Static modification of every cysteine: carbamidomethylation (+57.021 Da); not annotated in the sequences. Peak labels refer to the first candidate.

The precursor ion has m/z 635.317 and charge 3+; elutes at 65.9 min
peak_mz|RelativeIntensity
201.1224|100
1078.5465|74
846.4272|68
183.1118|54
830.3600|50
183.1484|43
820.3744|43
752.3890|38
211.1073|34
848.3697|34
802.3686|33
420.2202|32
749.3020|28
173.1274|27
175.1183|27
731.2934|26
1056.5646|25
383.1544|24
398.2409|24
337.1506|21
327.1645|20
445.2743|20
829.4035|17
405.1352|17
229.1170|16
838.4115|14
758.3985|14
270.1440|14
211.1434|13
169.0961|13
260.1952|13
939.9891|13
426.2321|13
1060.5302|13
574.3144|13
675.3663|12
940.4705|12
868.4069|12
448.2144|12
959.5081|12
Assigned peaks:
y2 +LK	260.20
y4 +AN	445.27
y5 +E	574.31
y6 +T	675.37
y8 +GN	846.43
y9 +I	959.51
y10 +P	1056.56
y17^2+	838.41
b2 +EV	229.12
b8	749.30
b9 +V	848.37
y8-17	829.40
b2-18	211.11
b4-18	405.14
b8-18	731.29
b9-18	830.36
a2	201.12
a9	820.37
int. PA	169.10
int. PI-28	183.15
int. PI	211.14
int. PAT	270.14
int. PATG	327.16
int. PATGV	426.23
Peptide matches:
#1 EVGDPATGVPIGNTEANLK with a sodium ion in place of a proton (+21.982 Da); the site is not settled (confidence 0.90)
Precursor neutral mass: 1902.929 Da

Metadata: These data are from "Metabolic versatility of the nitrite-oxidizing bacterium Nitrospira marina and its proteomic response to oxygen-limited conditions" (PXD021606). This one is from Nitrospira marina Nb-295. Sample conditions: strain: Nb-295; material: cells. Proteolytic enzyme: trypsin. The experiment used Q Exactive as its mass spectrometer.